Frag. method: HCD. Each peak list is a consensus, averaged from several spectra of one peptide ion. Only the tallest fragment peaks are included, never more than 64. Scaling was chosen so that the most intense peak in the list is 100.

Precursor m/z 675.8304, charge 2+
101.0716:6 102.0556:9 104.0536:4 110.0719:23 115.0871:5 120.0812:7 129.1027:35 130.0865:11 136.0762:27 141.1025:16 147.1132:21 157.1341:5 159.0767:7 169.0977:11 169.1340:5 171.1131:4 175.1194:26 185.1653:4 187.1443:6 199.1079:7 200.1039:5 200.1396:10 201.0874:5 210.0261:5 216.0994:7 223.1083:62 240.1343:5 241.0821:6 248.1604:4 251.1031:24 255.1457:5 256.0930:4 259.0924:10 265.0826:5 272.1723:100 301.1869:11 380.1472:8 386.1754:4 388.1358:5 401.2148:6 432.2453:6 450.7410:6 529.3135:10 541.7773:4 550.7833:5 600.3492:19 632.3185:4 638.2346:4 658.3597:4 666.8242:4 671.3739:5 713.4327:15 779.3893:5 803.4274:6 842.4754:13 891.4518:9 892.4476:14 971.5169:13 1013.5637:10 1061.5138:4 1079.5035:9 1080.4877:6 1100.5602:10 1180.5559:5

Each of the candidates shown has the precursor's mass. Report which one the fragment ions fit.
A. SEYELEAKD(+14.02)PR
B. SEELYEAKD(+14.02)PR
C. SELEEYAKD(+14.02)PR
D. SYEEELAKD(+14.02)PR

It's D: SYEEELAKD(+14.02)PR.

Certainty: very likely, 90%
Not ruled out: SYEEELAK(+14.02)DPR [long shot, 5%]
Explained peaks, taking the likeliest candidate:
mz,ion
175.1194,y1+
272.1723,y2+
401.2148,y3+
529.3135,y4+
600.3492,y5+
713.4327,y6+
842.4754,y7+
971.5169,y8+
1100.5602,y9+
550.7833,y9++
632.3185,y10++
251.1031,b2+
380.1472,b3+
638.2346,b5+
1079.5035,b9+
255.1457,y2-NH3+
541.7773,y9-H2O++
223.1083,a2+
666.8242,parent-H2O++
200.1396,int(AK)
241.0821,int(EE-H2O)
259.0924,int(EE)
388.1358,int(EEE)
102.0556,Imm-E
136.0762,Imm-Y